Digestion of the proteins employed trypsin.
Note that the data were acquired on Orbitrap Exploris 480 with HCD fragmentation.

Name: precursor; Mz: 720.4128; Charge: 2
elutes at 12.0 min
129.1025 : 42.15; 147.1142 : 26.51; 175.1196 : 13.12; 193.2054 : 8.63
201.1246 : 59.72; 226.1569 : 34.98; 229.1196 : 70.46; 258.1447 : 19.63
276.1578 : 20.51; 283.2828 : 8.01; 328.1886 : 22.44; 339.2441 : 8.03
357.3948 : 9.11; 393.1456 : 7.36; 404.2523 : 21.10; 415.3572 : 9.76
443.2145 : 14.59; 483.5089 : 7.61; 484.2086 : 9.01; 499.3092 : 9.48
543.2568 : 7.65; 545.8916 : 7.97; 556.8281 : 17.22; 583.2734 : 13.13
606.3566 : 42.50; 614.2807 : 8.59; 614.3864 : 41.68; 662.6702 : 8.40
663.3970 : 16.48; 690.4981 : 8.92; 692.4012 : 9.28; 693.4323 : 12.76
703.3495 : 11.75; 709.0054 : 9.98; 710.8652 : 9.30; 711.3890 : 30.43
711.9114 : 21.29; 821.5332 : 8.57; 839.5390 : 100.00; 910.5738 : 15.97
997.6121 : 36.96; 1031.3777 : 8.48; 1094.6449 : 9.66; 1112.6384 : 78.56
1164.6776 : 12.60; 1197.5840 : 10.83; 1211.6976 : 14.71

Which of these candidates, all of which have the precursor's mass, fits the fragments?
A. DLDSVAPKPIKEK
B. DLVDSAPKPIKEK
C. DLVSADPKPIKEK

B, i.e. DLVDSAPKPIKEK. Matched b and y ion counts: 10 for A, 16 for B and 12 for C.

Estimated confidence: confident, 99%
Fragment matches: 147.1142: y1, 276.1578: y2, 404.2523: y3, 614.3864: y5, 839.5390: y7, 910.5738: y8, 997.6121: y9, 499.3092: y9^2, 1112.6384: y10, 556.8281: y10^2, 1211.6976: y11, 606.3566: y11^2, 229.1196: b2, 328.1886: b3, 443.2145: b4, 1164.6776: b11, 129.1025: y1-H2O, 258.1447: y2-H2O, 821.5332: y7-H2O, 1094.6449: y10-H2O, 583.2734: b6-H2O, 201.1246: a2, 711.9114: precursor-NH3^2, 226.1569: int. PK, 693.4323: int. PKPIKE